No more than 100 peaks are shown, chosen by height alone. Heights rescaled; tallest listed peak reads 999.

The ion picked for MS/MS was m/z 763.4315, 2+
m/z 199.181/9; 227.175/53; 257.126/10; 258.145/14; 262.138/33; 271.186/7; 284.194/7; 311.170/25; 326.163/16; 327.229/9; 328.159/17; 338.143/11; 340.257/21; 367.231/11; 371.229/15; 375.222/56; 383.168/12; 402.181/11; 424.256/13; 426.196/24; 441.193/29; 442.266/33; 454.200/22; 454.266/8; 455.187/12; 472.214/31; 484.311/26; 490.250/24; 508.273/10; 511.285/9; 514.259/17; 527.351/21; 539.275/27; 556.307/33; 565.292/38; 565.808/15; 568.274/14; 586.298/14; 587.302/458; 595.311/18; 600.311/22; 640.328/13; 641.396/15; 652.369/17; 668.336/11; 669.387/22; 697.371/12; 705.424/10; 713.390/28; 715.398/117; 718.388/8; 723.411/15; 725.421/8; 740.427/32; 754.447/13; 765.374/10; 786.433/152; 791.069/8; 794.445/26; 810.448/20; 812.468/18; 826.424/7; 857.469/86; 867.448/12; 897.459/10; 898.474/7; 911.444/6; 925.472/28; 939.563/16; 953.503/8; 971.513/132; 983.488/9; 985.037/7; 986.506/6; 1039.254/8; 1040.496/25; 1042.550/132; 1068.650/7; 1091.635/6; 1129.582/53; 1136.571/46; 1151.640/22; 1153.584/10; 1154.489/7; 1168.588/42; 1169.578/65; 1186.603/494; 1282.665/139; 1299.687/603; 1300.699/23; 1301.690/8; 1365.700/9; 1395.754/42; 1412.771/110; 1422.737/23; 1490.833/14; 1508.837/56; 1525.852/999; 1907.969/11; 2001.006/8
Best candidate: LLIGSANAAKPDLDK (99%)
Mods: none; Theoretical neutral mass: 1524.8512 Da; Error: -1.8 ppm; Bonds covered: 13 of 14; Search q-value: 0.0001; Neutral mass: 1524.848 Da; Residues the ladder does not order: D14-K15
Marked peaks: 199.181: a2; 227.175: b2; 258.145: int. IGS; 262.138: y2; 284.194: int. LIG; 328.159: int. ANAA; 340.257: b3; 371.229: int. LIGS; 375.222: y3; 441.193: int. PDLD; 454.266: int. KPDL; 484.311: b5; 490.250: y4; 565.292: y11++; 587.302: y5; 641.396: a7; 652.369: b7-NH3; 669.387: b7; 715.398: y6; 740.427: b8; 786.433: y7; 794.445: b9-NH3; 857.469: y8; 939.563: b10; 953.503: y9-H2O; 971.513: y9; 1042.550: y10; 1129.582: y11; 1151.640: b12; 1168.588: y12-H2O; 1169.578: y12-NH3; 1186.603: y12; 1282.665: y13-NH3; 1299.687: y13; 1300.699: y13 isotope; 1395.754: y14-NH3; 1412.771: y14; 1525.852: p

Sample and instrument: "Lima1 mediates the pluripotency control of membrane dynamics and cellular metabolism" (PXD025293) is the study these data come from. The sample originates from Mus musculus. The proteins had been digested by trypsin. Spectra were acquired on timsTOF Pro. Where isotope peaks gave a fragment's charge, it was converted to its singly charged m/z.